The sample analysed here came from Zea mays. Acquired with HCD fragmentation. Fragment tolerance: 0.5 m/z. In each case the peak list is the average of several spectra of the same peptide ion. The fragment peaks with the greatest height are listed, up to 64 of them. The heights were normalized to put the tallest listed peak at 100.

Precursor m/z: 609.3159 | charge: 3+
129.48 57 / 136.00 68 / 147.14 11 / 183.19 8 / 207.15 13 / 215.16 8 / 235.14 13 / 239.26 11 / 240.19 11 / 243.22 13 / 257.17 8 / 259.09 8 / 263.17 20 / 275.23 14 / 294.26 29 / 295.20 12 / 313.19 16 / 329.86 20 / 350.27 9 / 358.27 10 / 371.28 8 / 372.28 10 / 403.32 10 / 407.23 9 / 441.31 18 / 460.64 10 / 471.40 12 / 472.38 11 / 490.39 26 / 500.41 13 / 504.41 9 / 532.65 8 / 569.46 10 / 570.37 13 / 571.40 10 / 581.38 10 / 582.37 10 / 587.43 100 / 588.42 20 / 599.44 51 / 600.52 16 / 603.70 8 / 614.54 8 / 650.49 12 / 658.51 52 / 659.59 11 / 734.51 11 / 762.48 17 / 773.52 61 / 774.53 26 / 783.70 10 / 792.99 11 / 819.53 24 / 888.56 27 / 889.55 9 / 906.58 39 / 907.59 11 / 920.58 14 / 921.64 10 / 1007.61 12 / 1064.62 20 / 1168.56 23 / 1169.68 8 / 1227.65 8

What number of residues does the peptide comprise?
It has 16 residues.

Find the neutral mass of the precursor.
1824.926 Da = 3 × (m/z − 1.00728).

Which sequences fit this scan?
KLEEVYGSFDAPSQKK
How sure: secure

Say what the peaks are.
147.14 y1; 275.23 y2; 403.32 y3; 490.39 y4; 587.43 y5; 294.26 y5^2; 658.51 y6; 329.86 y6^2; 773.52 y7; 920.58 y8; 1007.61 y9; 504.41 y9^2; 1064.62 y10; 1227.65 y11; 614.54 y11^2; 792.99 y14^2; 371.28 b3; 500.41 b4; 599.44 b5; 762.48 b6; 819.53 b7; 906.58 b8; 1168.56 b10; 569.46 y5-H2O; 570.37 y5-NH3; 581.38 b5-H2O; 888.56 b8-H2O; 734.51 a6; 603.70 parent-H2O^3; 136.00 immonium Y; 588.42 y5+i; 600.52 b5+i; 659.59 y6+i; 774.53 y7+i; 889.55 b8-H2O+i; 907.59 b8+i; 921.64 y8+i; 1169.68 b10+i

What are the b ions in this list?
b3, b4, b5, b6, b7, b8 and b10.

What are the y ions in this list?
y1, y2, y3, y4, y5, y6, y7, y8, y9, y10, y11 and y14.

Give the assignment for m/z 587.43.
Peak at m/z 587.43, assigned y5: the last 5 residues (PSQKK), charge 1+.

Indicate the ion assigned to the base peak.
The signal at m/z 587.43 corresponds to y5, namely the last 5 residues (PSQKK), charge 1+.